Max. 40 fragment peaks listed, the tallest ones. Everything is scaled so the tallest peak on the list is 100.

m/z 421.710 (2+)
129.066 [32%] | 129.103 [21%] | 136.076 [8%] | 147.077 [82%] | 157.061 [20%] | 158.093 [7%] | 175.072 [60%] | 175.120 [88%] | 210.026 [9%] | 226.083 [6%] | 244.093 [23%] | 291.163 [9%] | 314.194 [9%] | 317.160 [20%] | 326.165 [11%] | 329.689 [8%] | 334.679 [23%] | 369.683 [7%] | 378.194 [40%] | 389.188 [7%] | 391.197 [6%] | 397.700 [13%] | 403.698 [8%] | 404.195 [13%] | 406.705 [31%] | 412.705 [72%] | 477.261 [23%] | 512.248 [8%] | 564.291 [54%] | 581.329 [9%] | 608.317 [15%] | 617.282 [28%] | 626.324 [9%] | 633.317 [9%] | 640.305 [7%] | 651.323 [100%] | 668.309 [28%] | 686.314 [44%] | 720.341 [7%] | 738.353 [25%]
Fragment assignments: y1 +R (175.120), y4 +SSY (512.248), y6++ +RS (378.194), b6 (668.309), y1-NH3 (158.093), y6-NH3 (738.353), y6-NH3++ (369.683), a6 (640.305), precursor-H2O++ (412.705), imm Y (136.076)
Peptide matches:
* SRSSSYR [50%]
* SSRSSYR [35%]
Two adjacent residues could be the other way round.

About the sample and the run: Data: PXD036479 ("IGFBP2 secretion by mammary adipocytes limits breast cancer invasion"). The sample originates from Homo sapiens. Sample conditions: material: conditioned medium; extract: GFP-trap immunoprecipitation after DTBP cross-linking. The proteins had been digested by trypsin. Data were collected with HCD fragmentation on Q Exactive HF.